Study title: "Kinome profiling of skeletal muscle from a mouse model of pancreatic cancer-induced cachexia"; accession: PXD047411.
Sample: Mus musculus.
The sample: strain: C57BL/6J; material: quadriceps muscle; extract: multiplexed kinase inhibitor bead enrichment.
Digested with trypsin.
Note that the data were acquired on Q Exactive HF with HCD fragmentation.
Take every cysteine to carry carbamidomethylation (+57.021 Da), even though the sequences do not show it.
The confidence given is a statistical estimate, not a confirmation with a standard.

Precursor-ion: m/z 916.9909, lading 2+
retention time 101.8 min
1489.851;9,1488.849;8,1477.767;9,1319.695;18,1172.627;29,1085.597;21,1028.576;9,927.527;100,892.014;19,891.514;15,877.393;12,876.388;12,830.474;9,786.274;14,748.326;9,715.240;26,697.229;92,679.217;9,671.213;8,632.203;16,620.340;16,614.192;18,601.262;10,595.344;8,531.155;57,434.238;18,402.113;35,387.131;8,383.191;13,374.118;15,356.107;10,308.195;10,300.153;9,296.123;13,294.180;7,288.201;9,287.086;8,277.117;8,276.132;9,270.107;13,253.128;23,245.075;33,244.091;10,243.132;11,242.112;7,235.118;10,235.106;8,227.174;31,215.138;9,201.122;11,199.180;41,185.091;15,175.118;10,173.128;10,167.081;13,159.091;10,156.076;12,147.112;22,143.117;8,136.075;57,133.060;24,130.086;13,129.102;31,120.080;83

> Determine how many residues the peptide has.
17 residues in total.

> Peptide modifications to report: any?
No, none.

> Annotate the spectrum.
y1 = 147.112, y3 = 434.238, y5 = 620.340, y7 = 830.474, y8 = 927.527, y9 = 1028.576, y10 = 1085.597, y11 = 1172.627, y12 = 1319.695, y14 = 1477.767, b2 = 227.174, y1-H2O = 129.102, y1-NH3 = 130.086, a2 = 199.180, internal LEG = 300.153, internal PPI = 308.195, internal PPISVT = 595.344, imm F = 120.080, imm W = 159.091

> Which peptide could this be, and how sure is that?
ILEGTFSGTPPISVTWK
Probability: 99%
Alternative assignments: none found

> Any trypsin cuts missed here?
Missed sites: 0.

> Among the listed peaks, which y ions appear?
y1, y3, y5, y7, y8, y9, y10, y11, y12 and y14.

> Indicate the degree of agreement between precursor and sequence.
Using the theoretical m/z of 916.9933, one obtains an error of -2.6 ppm.

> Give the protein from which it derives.
Titin (Ttn, A2ASS6), residues 8774 to 8790.